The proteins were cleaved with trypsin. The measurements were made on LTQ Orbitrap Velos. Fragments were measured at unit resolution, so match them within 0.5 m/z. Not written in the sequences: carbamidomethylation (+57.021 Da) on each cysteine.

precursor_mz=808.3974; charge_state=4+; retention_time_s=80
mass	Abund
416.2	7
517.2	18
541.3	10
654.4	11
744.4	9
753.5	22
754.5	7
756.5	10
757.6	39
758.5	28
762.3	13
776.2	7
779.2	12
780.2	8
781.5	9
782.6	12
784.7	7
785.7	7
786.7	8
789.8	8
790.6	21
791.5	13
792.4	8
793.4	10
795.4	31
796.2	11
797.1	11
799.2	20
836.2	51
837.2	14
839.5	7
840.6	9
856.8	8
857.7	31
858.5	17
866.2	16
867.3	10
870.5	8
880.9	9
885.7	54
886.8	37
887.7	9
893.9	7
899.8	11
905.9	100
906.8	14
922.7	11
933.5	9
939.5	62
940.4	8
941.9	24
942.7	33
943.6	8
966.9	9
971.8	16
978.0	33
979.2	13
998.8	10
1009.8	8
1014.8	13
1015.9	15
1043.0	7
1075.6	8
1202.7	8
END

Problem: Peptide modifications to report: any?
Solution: Negative.

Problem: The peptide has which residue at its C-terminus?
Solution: Lysine, symbol K.

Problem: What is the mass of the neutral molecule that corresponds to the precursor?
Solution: 3229.560 Da, the result of (m/z minus 1.00728) times 4.

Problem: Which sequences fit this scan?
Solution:
* DANDTGSTDVQVALLTAQINHLQGHFAEHK (prob. 0.99)

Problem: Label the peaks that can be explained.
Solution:
* 866.2 = y15^2
* 922.7 = y16^2
* 857.7 = y23^3
* 905.9 = y25^3
* 939.5 = y26^3
* 978.0 = y27^3
* 416.2 = b4
* 517.2 = b5
* 762.3 = b8
* 744.4 = b8-H2O
* 1014.8 = y18^2 or b20^2

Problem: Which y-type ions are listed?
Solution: y15, y16, y23, y25, y26 and y27.

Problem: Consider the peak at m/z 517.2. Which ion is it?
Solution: The peak at m/z 517.2 comes from b5, that is, the first 5 residues (DANDT), charge 1+.

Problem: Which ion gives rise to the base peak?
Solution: It is y25^3 at m/z 905.9: the last 25 residues (GSTDVQVALLTAQINHLQGHFAEHK), charge 3+.